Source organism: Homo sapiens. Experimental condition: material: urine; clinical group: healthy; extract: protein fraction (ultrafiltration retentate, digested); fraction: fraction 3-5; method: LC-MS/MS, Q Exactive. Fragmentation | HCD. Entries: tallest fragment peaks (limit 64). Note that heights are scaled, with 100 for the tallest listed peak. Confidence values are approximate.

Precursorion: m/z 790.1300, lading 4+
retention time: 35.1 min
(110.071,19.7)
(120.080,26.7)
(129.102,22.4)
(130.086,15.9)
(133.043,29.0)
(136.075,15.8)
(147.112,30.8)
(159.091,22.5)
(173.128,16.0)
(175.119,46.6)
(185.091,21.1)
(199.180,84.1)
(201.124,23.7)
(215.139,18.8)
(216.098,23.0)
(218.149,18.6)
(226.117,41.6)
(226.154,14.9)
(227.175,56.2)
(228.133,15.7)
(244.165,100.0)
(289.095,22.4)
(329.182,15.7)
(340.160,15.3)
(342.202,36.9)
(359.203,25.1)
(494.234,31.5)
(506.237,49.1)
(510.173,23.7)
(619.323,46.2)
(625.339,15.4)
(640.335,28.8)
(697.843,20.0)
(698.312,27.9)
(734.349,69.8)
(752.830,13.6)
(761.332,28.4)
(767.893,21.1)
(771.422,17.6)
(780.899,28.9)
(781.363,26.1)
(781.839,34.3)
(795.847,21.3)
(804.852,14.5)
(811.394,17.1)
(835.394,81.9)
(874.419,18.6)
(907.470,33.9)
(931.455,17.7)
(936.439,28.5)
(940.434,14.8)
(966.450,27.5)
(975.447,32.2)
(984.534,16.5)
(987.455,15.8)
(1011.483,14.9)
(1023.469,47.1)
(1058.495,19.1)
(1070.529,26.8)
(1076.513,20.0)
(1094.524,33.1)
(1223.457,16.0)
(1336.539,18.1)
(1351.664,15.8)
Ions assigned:
147.112  y1 +K
218.149  y2 +A
506.237  y4 +C[+57.0215]Q
619.323  y5 +I
734.349  y6 +D
835.394  y7 +T
936.439  y8 +T
1023.469  y9 +S
1094.524  y10 +A
227.175  b2 +LL
342.202  b3 +D
874.419  b16++
975.447  b18++ +DS
129.102  y1-H2O
130.086  y1-NH3
201.124  y2-NH3
329.182  y3-NH3
1076.513  y10-H2O
966.450  b18-H2O++
1058.495  b20-H2O++
199.180  a2
185.091  SP internal
215.139  LT internal
226.117  PQ internal
289.095  C[+57.0215]Q internal
340.160  PQN internal
110.071  imm H
133.043  imm C(cam)
What it could be:
* LLDPQNSNSPLTHGC[+57.0215]LDSLASTTDIC[+57.0215]QAK as its M+1 isotope (prob. 0.90)
Calculated monoisotopic mass: 3155.4863 Da | Share of listed intensity explained: 52% | Protein: BMP and activin membrane-bound inhibitor homolog (BAMBI, Q13145) | Organism: Homo sapiens